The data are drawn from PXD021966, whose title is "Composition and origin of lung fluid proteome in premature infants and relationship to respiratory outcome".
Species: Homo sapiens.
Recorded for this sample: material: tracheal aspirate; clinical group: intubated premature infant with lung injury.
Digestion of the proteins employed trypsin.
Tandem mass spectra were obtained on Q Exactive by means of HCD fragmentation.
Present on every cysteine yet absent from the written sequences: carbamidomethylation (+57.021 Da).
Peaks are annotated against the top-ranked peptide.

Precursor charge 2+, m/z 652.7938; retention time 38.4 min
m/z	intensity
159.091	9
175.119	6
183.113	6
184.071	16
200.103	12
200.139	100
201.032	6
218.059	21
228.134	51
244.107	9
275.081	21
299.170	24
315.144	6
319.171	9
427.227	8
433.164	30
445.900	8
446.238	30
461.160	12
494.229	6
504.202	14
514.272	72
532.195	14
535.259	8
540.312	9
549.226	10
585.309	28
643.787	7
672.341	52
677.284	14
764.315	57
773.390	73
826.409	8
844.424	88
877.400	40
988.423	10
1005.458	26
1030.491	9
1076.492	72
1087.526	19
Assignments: y9 844.424, y8 773.390, y5 514.272, y7 672.341, a4 433.164, y6 585.309, b2 218.059, b3 275.081, y11 1087.526, b5 532.195, a5 504.202, b4 461.160, internal GW 244.107, immonium W 159.091, y9-H2O 826.409, y11-H2O++ 535.259, p-H2O++ 643.787, y1 175.119, internal GWA 315.144
Likeliest peptide: GCGWATSAPGNAR
Probability: 0.99
Mods: only the fixed ones
Molecular formula: C53H81N19O18S
Intensity explained: 49%
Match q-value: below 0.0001
Protein: Scavenger receptor cysteine-rich domain-containing protein DMBT1 (DMBT1, Q9UGM3)
Order not fixed by the main ion series: G1-C2, P9-A12